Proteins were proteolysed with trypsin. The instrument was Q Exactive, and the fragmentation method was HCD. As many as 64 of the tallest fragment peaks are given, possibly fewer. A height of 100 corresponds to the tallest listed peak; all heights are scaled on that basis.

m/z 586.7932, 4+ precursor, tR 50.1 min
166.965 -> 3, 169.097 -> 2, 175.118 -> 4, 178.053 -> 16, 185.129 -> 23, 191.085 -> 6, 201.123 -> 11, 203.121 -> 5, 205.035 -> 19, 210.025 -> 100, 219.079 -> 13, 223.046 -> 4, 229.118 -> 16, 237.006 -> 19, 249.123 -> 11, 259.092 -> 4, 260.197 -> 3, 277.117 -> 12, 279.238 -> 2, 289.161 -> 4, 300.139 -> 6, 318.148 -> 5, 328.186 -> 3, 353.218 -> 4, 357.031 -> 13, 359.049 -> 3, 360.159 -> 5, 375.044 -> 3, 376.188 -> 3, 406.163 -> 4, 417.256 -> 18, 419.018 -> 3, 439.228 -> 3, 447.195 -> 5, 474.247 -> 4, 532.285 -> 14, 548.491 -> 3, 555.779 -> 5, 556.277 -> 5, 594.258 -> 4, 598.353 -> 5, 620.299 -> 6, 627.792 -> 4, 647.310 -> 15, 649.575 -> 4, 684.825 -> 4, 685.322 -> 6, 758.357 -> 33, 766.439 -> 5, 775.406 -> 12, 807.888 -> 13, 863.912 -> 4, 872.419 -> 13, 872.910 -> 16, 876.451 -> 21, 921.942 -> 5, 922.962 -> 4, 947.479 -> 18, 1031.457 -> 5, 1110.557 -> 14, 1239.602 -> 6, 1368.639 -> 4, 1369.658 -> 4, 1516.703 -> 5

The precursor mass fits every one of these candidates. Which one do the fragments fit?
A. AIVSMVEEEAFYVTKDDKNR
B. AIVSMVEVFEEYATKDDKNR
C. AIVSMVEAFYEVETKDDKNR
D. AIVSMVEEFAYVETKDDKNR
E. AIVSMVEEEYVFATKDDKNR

Which one? B, AIVSMVEVFEEYATKDDKNR. How many b and y ions does each candidate match? 12 for A, 20 for B, 11 for C, 11 for D and 13 for E.

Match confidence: almost certain, 99%
What each peak is: 175.118 y1+, 185.129 b2+, 289.161 y2+, 300.139 VSM-H2O internal, 318.148 VSM internal, 328.186 VEV internal, 353.218 b4-H2O+, 360.159 MVE internal, 376.188 EVF internal, 406.163 FEE internal, 417.256 y3+, 474.247 y8++, 532.285 y4+, 555.779 y9++, 556.277 y9++ iso1, 620.299 y10++, 647.310 y5+, 684.825 y11++, 685.322 y11++ iso1, 758.357 y12++, 775.406 y6+, 807.888 y13++, 863.912 y14-NH3++, 872.419 y14++, 876.451 y7+, 921.942 y15++, 947.479 y8+, 1110.557 y9+, 1239.602 y10+, 1368.639 y11+